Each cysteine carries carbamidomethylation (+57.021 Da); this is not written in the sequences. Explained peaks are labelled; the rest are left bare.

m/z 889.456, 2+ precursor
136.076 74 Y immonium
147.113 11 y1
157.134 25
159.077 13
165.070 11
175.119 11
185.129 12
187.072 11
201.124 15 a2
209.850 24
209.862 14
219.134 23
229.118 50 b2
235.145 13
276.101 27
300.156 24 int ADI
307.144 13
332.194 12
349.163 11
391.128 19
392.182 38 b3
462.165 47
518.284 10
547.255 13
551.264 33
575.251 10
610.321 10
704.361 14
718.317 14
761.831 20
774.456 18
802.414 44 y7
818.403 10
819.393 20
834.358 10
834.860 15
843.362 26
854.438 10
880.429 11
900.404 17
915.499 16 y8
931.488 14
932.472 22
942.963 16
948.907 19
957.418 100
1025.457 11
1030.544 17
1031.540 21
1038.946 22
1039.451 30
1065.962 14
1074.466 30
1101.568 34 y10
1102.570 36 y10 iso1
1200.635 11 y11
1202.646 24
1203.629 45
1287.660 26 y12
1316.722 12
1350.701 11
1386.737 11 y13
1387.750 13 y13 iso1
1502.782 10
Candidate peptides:
1) VEYVSVADIPQEMVAK 99%
Modifications: none
Elemental formula: C79H128N18O26S
Theoretical neutral mass: 1776.8968 Da
Cleavages seen: 8 of 15
Protein: Elongation factor Ts (tsf, P74070)
Organism: Synechocystis sp.
Measured neutral mass: 1776.897 Da
Peptide ends: one end was not made by the enzyme
Residues whose order the peaks leave open: V1-E2, A7-D8, P10-A15

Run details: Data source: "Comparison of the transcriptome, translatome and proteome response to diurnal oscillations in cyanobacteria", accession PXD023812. Sample origin: Synechocystis sp. PCC 6803 substr. GT-I. Recorded for this sample: strain: PCC 6803 substrain GT-I; material: cells; medium: BG-11; setting: turbidostat photobioreactor, artificial day-night light regime, 7% CO2. The protease used was trypsin. Acquisition: HCD on Q Exactive HF.